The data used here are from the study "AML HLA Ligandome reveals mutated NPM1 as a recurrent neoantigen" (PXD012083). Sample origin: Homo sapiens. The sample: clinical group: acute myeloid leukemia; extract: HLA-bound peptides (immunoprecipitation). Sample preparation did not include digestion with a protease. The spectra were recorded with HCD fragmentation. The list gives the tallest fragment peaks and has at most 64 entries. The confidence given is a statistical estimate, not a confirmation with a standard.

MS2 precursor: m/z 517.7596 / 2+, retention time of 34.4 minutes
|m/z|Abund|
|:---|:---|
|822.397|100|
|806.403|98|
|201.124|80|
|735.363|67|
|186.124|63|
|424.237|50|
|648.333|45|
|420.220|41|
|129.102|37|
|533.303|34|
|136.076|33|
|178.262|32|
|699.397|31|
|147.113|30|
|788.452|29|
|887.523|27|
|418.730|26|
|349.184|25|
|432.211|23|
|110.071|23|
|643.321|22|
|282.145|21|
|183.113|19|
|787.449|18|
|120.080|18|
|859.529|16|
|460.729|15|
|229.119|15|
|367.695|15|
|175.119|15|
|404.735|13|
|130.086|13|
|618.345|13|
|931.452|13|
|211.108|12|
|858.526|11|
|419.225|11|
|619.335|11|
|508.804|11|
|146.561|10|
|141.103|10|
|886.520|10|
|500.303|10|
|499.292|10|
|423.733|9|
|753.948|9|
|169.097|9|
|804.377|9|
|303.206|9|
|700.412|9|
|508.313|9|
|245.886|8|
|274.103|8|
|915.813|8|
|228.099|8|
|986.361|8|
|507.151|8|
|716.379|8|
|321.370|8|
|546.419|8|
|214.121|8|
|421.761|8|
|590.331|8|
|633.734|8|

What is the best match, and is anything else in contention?
* EVASDLASSR: confident, 99%

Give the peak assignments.
y1 (175.119), y3 (349.184), y4 (420.220), y5 (533.303), y6 (648.333), y7 (735.363), y8 (806.403), b2 (229.119), b2-H2O (211.108), b3-H2O (282.145), a2 (201.124), internal ASD (274.103)

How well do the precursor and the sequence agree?
The theoretical m/z is 517.7593, which gives an error of +0.6 ppm.

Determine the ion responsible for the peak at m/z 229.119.
Assignment for m/z 229.119: b2, i.e. the first 2 residues (EV), charge 1+.